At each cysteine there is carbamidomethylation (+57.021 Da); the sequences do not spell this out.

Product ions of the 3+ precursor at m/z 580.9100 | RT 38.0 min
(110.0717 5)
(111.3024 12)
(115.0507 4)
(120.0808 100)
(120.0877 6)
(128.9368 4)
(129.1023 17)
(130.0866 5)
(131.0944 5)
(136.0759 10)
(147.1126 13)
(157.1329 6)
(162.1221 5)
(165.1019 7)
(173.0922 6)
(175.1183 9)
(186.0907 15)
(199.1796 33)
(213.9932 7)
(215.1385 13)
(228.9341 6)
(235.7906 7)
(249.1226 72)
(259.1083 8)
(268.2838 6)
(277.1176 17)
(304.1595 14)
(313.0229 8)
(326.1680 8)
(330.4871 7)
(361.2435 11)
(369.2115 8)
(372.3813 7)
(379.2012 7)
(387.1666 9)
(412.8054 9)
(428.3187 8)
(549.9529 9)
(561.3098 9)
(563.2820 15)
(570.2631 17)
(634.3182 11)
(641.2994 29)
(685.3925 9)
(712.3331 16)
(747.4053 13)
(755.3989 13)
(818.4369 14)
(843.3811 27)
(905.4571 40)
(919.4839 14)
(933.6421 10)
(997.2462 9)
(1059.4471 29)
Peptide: FEEFQ[Deamidated]TDMAAHEER
Posterior probability: 95%
Close rivals: FEEFQTDMAAHEER at M+1 (5%)
Mods: deamidation on Q5
Calculated mass: 1739.7097 Da
Precursor neutral mass: 1739.708 Da
Residues the ladder does not order: F1-E2, E3-Q5, T6-D7, H11-E12
Labelled peaks, taking the likeliest candidate: H immonium = 110.0717, F immonium = 120.0808, y1 = 175.1183, a2 = 249.1226, b2-H2O = 259.1083, b2 = 277.1176, y2 = 304.1595, y4 = 570.2631, y5 = 641.2994, y6 = 712.3331, y7 = 843.3811, y9 = 1059.4471

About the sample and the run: Taxon: Homo sapiens. Cleavage enzyme: trypsin. How were the ions fragmented? By HCD.